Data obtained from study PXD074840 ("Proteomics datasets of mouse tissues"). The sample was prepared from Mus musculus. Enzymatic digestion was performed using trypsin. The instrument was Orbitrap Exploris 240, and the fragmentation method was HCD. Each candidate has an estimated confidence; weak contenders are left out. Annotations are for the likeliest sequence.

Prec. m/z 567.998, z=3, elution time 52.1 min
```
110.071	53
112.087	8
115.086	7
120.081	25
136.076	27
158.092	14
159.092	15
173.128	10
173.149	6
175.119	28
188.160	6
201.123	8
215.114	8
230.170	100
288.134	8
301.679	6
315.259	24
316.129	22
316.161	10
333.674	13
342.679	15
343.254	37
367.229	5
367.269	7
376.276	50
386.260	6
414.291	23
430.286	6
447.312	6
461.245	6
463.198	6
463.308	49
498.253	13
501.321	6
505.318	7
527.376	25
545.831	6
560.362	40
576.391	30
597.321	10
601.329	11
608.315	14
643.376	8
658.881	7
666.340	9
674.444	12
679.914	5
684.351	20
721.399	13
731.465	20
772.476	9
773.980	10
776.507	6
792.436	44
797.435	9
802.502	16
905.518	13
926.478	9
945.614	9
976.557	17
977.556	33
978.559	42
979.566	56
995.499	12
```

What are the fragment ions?
y1 +K[+229.1629] (376.276), y2 +S (463.308), y3 +L (576.391), y5 +SL (776.507), b1 +[+229.1629]-H (367.229), b3 +TE (597.321), b4 +S (684.351), b4++ (342.679), b5 +L (797.435), b6 +E (926.478), b4-H2O (666.340), b4-H2O++ (333.674), b7-H2O (995.499), b7-H2O++ (498.253), imm H (110.071), intact tag (230.170)

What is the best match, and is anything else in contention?
- [+229.1629]-HTESLESLLSK[+229.1629] (prob. 99%)

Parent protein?
Cytoskeleton-associated protein 4 (Ckap4, Q8BMK4), residues 410 to 420.

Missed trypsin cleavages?
Missed cleavages: none.

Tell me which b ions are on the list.
b1, b3, b4, b5 and b6.